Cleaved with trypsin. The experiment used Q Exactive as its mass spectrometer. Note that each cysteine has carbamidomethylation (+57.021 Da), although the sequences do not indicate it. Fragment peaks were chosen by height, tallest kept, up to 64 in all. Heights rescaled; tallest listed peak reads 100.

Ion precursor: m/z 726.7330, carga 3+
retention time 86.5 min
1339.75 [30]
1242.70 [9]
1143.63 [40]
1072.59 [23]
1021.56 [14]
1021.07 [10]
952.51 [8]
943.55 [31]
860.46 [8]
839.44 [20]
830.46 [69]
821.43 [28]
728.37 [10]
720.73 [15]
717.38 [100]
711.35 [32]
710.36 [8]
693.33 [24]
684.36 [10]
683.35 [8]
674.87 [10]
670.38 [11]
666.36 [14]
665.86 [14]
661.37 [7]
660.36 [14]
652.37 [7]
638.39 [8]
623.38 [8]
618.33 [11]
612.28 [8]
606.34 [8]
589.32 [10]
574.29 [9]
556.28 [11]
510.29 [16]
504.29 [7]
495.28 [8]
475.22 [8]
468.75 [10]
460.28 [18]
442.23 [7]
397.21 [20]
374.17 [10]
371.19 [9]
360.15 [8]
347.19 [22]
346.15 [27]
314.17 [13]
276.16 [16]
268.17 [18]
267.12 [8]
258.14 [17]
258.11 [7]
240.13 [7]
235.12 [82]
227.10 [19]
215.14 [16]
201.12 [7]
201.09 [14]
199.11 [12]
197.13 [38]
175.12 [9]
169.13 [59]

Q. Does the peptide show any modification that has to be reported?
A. The answer is no.

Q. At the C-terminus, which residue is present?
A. K = lysine.

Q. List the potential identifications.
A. HPEFTVKPVAELLGAELAEK - near certain

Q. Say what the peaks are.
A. [(276.16, "y2"), (347.19, "y3"), (460.28, "y4"), (589.32, "y5"), (660.36, "y6"), (717.38, "y7"), (830.46, "y8"), (943.55, "y9"), (1072.59, "y10"), (1143.63, "y11"), (1242.70, "y12"), (1339.75, "y13"), (670.38, "y13²⁺"), (1021.07, "y19²⁺"), (235.12, "b2"), (612.28, "b5"), (711.35, "b6"), (839.44, "b7"), (468.75, "b8²⁺"), (618.33, "b11²⁺"), (674.87, "b12²⁺"), (258.14, "y2-H2O"), (661.37, "y13-H2O²⁺"), (346.15, "b3-H2O"), (693.33, "b6-H2O"), (821.43, "b7-H2O"), (665.86, "b12-H2O²⁺"), (666.36, "b12-NH3²⁺"), (683.35, "a6"), (720.73, "precursor-H2O³⁺"), (169.13, "internal PV-CO"), (197.13, "internal PV"), (199.11, "internal PE-CO"), (201.09, "internal AE"), (201.12, "internal TV"), (227.10, "internal PE"), (258.11, "internal GAE"), (268.17, "internal PVA"), (314.17, "internal AEL"), (371.19, "internal LGAE"), (374.17, "internal PEF"), (397.21, "internal PVAE"), (475.22, "internal PEFT"), (510.29, "internal PVAEL"), (574.29, "internal PEFTV"), (623.38, "internal PVAELL"), (1021.56, "y19²⁺ isotope")]